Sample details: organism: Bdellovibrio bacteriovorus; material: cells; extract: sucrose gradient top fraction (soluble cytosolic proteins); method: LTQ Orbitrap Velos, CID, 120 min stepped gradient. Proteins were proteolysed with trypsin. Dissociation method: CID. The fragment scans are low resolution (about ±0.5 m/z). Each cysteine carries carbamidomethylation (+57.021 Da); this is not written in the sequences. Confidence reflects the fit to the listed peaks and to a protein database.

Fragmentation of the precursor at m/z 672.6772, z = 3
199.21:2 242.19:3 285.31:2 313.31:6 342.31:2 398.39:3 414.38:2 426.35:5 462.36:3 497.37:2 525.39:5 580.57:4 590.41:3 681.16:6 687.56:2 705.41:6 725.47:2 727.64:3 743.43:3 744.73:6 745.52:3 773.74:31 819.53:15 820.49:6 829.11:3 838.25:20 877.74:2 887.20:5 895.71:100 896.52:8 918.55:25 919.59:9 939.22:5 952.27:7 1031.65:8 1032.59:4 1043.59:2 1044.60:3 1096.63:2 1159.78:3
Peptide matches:
1) LLDEGQAGDNCGVLLRGTK, probable, 90%
Modified residues: only the fixed ones
Intensity explained: 53%
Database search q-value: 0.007
Organism: Bdellovibrio bacteriovorus
Neutral mass: 2015.010 Da
Residues whose order the peaks leave open: A7-V13, L14-K19
Ions assigned: 687.56 y6, 681.16 y13(2+), 744.73 y14(2+), 773.74 y15(2+), 838.25 y16(2+), 895.71 y17(2+), 952.27 y18(2+), 342.31 b3, 199.21 a2